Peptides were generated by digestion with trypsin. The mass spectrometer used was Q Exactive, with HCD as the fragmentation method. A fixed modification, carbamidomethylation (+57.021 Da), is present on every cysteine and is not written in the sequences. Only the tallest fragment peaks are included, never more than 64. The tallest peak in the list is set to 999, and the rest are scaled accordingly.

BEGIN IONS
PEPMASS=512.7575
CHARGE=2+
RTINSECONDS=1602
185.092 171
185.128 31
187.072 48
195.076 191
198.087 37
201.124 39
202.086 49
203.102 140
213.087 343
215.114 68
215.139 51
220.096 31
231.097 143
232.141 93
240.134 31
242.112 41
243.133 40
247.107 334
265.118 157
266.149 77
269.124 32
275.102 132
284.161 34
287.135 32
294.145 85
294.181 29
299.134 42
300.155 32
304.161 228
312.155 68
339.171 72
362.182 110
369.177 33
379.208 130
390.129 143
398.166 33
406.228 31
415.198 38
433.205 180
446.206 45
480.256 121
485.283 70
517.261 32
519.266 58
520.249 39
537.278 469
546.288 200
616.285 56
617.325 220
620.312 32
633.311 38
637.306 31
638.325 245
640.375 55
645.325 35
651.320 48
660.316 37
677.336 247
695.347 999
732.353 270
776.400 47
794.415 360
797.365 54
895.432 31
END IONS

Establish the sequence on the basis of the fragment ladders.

A precursor at m/z 512.7575 with charge 2+ means a neutral mass of 1023.500 Da.

y ladder, read from the C-terminal end, beginning with water plus a proton (19.018):
y2 232.141: +213.123 = a gap, perhaps G + R, or N + V
y3 379.208: +147.067 = F
y4 480.256: +101.048 = T
y5 537.278: +57.022 = G
y6 638.325: +101.047 = T
y7 695.347: +57.022 = G
y8 794.415: +99.068 = V
From the final y ion to the whole peptide (MH+): 230.09 = a gap, perhaps E + T, or M + V

Combined: {230.09}VGTGTF{213.123}. These steps give only the mass of each gap.

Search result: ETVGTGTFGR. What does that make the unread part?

The gap of 230.09 is ET, calculated 230.090.
The gap of 213.123 is GR, calculated 213.123.
Whole peptide: calculated 1023.499 Da, measured 1023.500.

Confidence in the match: 0.99
Peak assignments: y7 at 695.35, y5 at 537.28, y8 at 794.42, b2-H2O at 213.09, y7-H2O at 677.34, y6 at 638.33, b2 at 231.10, a2 at 203.10, y3 at 379.21, y4 at 480.26, y3-NH3 at 362.18, y2 at 232.14, y7-H2O^2+ at 339.17, b3-H2O at 312.16, y2-NH3 at 215.11, y5-H2O at 519.27, y8-H2O at 776.40, y5-NH3 at 520.25, internal TV at 201.12, b4-H2O at 369.18, y6-H2O at 620.31